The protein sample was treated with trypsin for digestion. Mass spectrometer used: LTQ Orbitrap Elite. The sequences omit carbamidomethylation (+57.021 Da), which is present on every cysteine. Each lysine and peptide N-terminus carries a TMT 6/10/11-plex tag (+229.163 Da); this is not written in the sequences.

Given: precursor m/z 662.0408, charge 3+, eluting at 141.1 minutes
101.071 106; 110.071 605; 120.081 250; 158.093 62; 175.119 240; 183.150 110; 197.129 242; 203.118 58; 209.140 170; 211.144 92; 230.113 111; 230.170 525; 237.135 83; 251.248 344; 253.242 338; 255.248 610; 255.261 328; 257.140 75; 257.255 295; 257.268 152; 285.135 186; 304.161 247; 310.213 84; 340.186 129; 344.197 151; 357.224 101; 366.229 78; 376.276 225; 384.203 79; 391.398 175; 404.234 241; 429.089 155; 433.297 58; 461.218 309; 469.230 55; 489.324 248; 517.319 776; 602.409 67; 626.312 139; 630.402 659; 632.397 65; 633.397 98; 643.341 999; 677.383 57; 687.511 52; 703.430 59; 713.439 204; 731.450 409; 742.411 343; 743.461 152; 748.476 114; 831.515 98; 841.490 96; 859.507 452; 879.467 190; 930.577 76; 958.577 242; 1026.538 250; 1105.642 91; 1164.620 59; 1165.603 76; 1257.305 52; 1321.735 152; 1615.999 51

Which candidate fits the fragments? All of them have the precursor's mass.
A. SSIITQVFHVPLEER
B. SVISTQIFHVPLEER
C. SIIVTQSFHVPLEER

A: SSIITQVFHVPLEER.

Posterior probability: 0.99
Marked peaks:
643.341  y5
517.319  b3
630.402  b4
110.071  Imm-H
230.170  cleaved tag
859.507  b6
731.450  b5
742.411  y6
120.081  Imm-F
1026.538  y8
489.324  a3
304.161  y2
958.577  b7
197.129  internal VP
404.234  b2
175.119  y1
713.439  b5-H2O
879.467  y7
285.135  internal FH
209.140  internal HV-CO
626.312  y5-NH3
340.186  internal PLE
230.113  internal TQ
183.150  internal PL-CO
101.071  Imm-Q
831.515  a6
841.490  b6-H2O
211.144  internal PL
1105.642  b8
310.213  internal VPL
237.135  internal HV
384.203  internal VFH
930.577  a7
257.140  internal FH-CO
602.409  a4
158.093  y1-NH3
469.230  internal PLEE